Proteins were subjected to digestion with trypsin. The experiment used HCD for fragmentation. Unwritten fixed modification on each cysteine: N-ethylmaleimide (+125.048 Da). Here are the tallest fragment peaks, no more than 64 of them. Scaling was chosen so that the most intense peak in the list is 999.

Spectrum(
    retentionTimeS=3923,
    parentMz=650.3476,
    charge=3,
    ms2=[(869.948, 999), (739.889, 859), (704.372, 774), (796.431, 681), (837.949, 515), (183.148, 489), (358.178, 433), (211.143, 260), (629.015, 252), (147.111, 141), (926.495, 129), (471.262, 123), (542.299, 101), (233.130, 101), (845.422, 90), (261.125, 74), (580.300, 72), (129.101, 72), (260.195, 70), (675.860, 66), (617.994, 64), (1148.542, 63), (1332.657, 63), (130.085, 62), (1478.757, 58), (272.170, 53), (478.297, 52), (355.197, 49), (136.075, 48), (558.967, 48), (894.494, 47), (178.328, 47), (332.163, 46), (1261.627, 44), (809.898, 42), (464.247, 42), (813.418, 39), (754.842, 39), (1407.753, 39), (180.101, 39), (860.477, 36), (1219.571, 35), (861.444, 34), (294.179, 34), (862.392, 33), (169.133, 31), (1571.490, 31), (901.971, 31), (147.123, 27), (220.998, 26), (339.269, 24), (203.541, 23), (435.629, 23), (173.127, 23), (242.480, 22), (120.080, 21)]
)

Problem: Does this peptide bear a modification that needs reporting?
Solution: Yes, the peptide is modified: oxidation on M3.

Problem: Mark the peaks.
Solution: 147.111: y1 +K, 260.195: y2 +L, 478.297: y4 +FA, 675.860: y12 2+, 1407.753: y13 +G, 704.372: y13 2+, 1478.757: y14 +A, 739.889: y14 2+, 796.431: y15 2+ +I, 869.948: y16 2+ +M[+15.9949], 580.300: y16 3+, 926.495: y17 2+ +I, 617.994: y17 3+, 211.143: b2 +PI, 358.178: b3 +M[+15.9949], 471.262: b4 +I, 542.299: b5 +A, 809.898: b15 2+, 845.422: b16 2+ +A, 901.971: b17 2+ +L, 129.101: y1-H2O, 130.085: y1-NH3, 837.949: y16-CH4SO 2+, 861.444: y16-NH3 2+, 894.494: y17-CH4SO 2+, 294.179: b3-CH4SO, 183.148: a2, 629.015: precursor-CH4SO 3+, 233.130: int. IM[+15.9949]-CO, 261.125: int. IM[+15.9949], 332.163: int. M[+15.9949]IA, 120.080: Imm-F, 136.075: Imm-Y

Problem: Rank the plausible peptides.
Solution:
  PIM[+15.9949]IAGGYGNVRPEFALK, 99%